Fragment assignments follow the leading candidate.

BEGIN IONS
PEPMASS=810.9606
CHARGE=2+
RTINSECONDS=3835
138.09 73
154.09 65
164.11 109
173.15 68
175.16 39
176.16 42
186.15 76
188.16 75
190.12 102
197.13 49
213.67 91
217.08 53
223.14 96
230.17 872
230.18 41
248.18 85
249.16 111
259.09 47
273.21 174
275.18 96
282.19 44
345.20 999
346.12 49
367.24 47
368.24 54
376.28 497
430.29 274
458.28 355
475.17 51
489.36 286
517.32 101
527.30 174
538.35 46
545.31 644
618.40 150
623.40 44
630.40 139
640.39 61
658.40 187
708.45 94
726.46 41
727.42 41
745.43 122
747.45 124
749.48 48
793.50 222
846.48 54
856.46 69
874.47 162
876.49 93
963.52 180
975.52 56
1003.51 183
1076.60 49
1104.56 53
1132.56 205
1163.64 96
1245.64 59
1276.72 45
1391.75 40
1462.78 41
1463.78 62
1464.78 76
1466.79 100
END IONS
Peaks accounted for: 376.28 y(1), 489.36 y(2), 618.40 y(3), 747.45 y(4), 876.49 y(5), 963.52 y(6), 1076.60 y(7), 1163.64 y(8), 1276.72 y(9), 345.20 b(1), 458.28 b(2), 545.31 b(3), 658.40 b(4), 745.43 b(5), 874.47 b(6), 1003.51 b(7), 1132.56 b(8), 1245.64 b(9), 527.30 b(3)-H2O, 640.39 b(4)-H2O, 727.42 b(5)-H2O, 856.46 b(6)-H2O, 430.29 a(2), 517.32 a(3), 630.40 a(4), 846.48 a(6), 975.52 a(7), 1104.56 a(8), 217.08 internal SE, 259.09 internal EE, 346.12 internal SEE, 475.17 internal SEEE, 230.17 intact tag
Interpretation: (tmt)-DISISEEEIK(tmt) [0.99]
PTMs: a TMT 6/10/11-plex tag on the N-terminus and a TMT 6/10/11-plex tag on K10; Chemical formula: C65[13C]8H123N13[15N]2O25; Cleavages seen: 9 of 9; Source protein: Protein piccolo (Pclo, Q9QYX7); Residues: 1396-1405; Taxon: Mus musculus; Precursor neutral mass: 1619.907 Da; Order not shown by the fragments: none

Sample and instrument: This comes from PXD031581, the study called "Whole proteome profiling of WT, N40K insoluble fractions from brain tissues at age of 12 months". The sample material stems from Mus musculus. enzyme=trypsin. Data were collected with HCD fragmentation on Q Exactive HF.